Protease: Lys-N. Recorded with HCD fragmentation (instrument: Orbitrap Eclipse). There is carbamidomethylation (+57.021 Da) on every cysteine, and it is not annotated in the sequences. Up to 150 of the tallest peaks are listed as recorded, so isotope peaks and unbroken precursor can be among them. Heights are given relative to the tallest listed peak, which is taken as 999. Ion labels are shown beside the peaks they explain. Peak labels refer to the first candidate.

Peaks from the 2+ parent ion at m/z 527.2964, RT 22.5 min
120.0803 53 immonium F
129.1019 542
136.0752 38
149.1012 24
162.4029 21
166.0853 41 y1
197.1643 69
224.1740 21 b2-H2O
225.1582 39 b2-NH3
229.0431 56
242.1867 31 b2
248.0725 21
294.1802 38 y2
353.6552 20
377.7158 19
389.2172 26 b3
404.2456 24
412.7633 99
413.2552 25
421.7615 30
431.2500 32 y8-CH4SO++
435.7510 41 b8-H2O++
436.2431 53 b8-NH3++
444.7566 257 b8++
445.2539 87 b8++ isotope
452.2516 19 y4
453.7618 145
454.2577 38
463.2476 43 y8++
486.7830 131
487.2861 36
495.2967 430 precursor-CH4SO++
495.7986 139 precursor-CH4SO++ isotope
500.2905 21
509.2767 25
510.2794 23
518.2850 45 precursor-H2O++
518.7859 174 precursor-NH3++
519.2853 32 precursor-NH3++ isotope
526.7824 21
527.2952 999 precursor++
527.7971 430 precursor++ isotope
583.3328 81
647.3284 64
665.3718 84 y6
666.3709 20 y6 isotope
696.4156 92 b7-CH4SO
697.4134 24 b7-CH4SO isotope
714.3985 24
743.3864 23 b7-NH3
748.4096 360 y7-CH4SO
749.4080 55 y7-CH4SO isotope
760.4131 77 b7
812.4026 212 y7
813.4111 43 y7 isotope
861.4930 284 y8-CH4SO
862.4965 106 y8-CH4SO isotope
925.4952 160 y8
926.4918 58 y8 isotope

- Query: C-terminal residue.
  Phenylalanine, symbol F.

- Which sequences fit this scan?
  KLM(+15.99)GRGTKF 99%

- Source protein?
  Myelin proteolipid protein (PLP1, P60201), residues 269 to 277.

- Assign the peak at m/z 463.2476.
  That's y8++ at m/z 463.2476, in other words the last 8 residues (LMGRGTKF), charge 2+.

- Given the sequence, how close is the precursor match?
  The m/z should be 527.2973 in theory, so the error is -1.7 ppm.